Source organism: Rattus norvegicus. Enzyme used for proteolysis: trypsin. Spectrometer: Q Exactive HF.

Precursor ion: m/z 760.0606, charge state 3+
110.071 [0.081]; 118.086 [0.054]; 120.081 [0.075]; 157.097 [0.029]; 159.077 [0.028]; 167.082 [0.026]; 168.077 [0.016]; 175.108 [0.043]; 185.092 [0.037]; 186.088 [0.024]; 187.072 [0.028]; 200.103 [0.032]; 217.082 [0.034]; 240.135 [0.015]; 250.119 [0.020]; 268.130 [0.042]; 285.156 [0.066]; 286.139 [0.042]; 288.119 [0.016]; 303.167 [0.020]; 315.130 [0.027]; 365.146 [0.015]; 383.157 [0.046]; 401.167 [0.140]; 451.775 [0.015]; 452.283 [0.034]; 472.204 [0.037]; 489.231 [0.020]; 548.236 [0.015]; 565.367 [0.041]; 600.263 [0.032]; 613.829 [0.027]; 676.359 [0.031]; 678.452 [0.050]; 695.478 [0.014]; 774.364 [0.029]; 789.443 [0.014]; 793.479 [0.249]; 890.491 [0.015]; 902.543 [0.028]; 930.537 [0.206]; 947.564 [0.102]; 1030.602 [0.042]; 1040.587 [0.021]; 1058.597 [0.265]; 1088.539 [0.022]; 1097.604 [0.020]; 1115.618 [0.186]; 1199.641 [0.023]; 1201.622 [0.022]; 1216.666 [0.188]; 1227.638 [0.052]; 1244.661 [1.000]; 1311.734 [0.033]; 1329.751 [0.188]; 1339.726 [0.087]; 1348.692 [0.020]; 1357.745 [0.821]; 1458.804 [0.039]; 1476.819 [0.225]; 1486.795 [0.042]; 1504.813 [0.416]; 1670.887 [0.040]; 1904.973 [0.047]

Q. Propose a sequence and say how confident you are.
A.
1. (+304.21)-FLLDHQGELFPSTDAQGV, probability 99%

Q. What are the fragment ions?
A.
m/z 110.07: imm H
m/z 118.09: y1
m/z 120.08: imm F
m/z 157.10: y2-18
m/z 159.08: int GE-28
m/z 167.08: int PS-18
m/z 175.11: y2
m/z 185.09: int PS
m/z 186.09: int QG
m/z 187.07: int GE
m/z 200.10: int AQ
m/z 217.08: int TD
m/z 285.16: y3-18
m/z 286.14: y3-17
m/z 288.12: int TDA
m/z 303.17: y3
m/z 315.13: int QGE
m/z 401.17: int PSTD
m/z 452.28: b1
m/z 472.20: y5-17
m/z 489.23: y5
m/z 565.37: b2
m/z 600.26: int PSTDAQ
m/z 613.83: b8-18(2+)
m/z 678.45: b3
m/z 774.36: y8
m/z 793.48: b4
m/z 902.54: a5
m/z 930.54: b5
m/z 1030.60: a6
m/z 1040.59: b6-18
m/z 1058.60: b6
m/z 1097.60: b7-18
m/z 1115.62: b7
m/z 1216.67: a8
m/z 1227.64: b8-17
m/z 1244.66: b8
m/z 1329.75: a9
m/z 1339.73: b9-18
m/z 1357.75: b9
m/z 1476.82: a10
m/z 1486.80: b10-18
m/z 1504.81: b10
m/z 1670.89: b12-18
m/z 1904.97: b14

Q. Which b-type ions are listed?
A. b1, b2, b3, b4, b5, b6, b7, b8, b9, b10 and b14.

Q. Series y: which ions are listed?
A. y1, y2, y3, y5 and y8.

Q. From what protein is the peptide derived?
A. Rho GTPase activating protein 1 (Arhgap1, A0A0G2JYR5), residues 518 to 535.